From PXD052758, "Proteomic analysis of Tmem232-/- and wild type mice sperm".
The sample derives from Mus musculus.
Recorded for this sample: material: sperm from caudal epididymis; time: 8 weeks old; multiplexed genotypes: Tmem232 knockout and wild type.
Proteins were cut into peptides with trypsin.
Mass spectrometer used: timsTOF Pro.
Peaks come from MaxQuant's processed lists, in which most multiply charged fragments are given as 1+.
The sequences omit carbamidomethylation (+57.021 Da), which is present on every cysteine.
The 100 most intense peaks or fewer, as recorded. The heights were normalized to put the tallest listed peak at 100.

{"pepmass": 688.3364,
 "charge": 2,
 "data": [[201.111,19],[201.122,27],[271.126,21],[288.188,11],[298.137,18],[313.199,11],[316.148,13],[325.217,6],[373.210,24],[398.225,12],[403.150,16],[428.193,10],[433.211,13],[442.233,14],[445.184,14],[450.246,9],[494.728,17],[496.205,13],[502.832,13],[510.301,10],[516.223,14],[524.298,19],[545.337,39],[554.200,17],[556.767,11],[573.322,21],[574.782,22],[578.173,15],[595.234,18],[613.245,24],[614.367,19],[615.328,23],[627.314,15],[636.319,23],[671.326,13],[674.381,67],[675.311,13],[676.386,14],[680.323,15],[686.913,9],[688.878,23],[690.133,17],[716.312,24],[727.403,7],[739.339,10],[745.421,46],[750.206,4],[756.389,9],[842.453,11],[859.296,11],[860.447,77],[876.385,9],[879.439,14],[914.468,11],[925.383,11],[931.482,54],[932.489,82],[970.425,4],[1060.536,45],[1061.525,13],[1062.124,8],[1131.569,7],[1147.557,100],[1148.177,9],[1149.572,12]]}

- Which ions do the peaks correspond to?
  201.122 = a2, 298.137 = b3-18, 316.148 = b3, 373.210 = y6^2, 445.184 = b4, 516.223 = b5, 545.337 = y4, 613.245 = b6-18, 674.381 = y5, 727.403 = y6-18, 745.421 = y6, 842.453 = y7-18, 860.447 = y7, 914.468 = y8-17, 931.482 = y8, 1060.536 = y9, 1147.557 = y10

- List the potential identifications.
  DISEADAELEKR
Match confidence: 0.99